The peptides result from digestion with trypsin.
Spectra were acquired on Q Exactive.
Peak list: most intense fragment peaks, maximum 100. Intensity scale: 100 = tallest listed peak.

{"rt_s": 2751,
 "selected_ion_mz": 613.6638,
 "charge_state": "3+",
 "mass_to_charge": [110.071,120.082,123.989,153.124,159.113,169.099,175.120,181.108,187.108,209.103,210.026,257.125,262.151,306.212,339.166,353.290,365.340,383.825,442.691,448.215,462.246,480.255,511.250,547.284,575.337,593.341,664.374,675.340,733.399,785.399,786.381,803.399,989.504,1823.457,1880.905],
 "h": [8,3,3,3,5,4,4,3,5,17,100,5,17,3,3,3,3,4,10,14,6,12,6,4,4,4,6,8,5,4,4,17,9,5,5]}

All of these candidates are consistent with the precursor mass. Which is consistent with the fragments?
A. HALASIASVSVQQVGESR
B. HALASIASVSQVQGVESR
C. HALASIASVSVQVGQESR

A, peptide HALASIASVSVQQVGESR. Series b and y, matched ions: 11 for A, 9 for B and 9 for C.

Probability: 0.99
Peaks accounted for: 803.399 [y7], 209.103 [b2], 262.151 [y2], 448.215 [y4], 480.255 [b5], 989.504 [y9], 675.340 [y6], 110.071 [imm(H)], 462.246 [b5-H2O], 664.374 [b7], 733.399 [b8-H2O], 159.113 [int(SV-CO)], 187.108 [int(SV)], 257.125 [int(QQ)], 785.399 [y7-H2O], 175.120 [y1], 169.099 [int(SV-H2O)], 786.381 [y7-NH3], 547.284 [y5], 593.341 [b6], 575.337 [b6-H2O], 181.108 [a2]